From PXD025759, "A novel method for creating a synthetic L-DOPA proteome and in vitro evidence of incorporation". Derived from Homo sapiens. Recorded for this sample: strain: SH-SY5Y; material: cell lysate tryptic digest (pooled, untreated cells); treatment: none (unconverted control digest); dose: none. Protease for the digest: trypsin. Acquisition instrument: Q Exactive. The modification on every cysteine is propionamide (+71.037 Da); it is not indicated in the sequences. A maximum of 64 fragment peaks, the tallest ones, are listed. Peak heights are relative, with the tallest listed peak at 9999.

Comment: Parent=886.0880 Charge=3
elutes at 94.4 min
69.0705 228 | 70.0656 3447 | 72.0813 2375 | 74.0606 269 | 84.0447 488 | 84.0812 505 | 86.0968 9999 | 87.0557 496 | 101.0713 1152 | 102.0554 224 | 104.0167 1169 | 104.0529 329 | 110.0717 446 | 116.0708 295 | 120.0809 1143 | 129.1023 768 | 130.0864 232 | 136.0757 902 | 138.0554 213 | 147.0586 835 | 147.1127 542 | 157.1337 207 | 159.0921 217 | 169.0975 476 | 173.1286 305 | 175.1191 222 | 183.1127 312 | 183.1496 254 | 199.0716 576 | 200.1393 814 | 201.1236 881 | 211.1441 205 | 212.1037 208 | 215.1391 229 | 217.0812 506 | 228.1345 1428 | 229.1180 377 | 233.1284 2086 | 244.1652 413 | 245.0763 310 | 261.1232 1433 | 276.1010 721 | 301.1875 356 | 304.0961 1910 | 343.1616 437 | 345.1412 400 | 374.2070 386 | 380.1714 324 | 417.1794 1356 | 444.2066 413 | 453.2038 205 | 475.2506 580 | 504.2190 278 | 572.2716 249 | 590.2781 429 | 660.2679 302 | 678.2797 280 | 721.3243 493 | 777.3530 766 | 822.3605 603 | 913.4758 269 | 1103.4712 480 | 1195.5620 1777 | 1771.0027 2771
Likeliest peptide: CELSSSVQTDINLPYLTMDSSGPK
Est. probability: 0.99
Molecular formula: C112H182N28O42S2
Theoretical neutral mass: 2655.2408 Da
Bond coverage: 13 of 23
Protein match: Stress-70 protein, mitochondrial (HSPA9, P38646)
Protein positions: 317-340
Species: Homo sapiens
Neutral mass: 2655.242 Da
Residues whose order the peaks leave open: C1-E2, Q8-L13, P14-L16
Ion assignments:
147.11	y(1)
74.06	y(1)^2+
244.17	y(2)
301.19	y(3)
475.25	y(5)
590.28	y(6)
721.32	y(7)
822.36	y(8)
1195.56	y(11)
304.10	b(2)
417.18	b(3)
504.22	b(4)
678.28	b(6)
777.35	b(7)
129.10	y(1)-H2O
130.09	y(1)-NH3
572.27	y(6)-H2O
660.27	b(6)-H2O
1103.47	b(10)-H2O
147.06	a(1)
276.10	a(2)
173.13	internal-LS-CO
183.11	internal-LS-H2O
183.15	internal-LP-CO
199.07	internal-TD-H2O
200.14	internal-VQ-CO
201.12	internal-LS
211.14	internal-LP
215.14	internal-LT
217.08	internal-TD
228.13	internal-VQ
229.12	internal-DI
233.13	internal-PY-CO
261.12	internal-PY
343.16	internal-DIN
345.14	internal-QTD
374.21	internal-LPY
444.21	internal-VQTD
70.07	immonium P
72.08	immonium V
84.04	immonium E-H2O
84.08	immonium K-NH3
86.10	immonium L/I
87.06	immonium N
101.07	immonium Q
102.06	immonium E
104.05	immonium M
136.08	immonium Y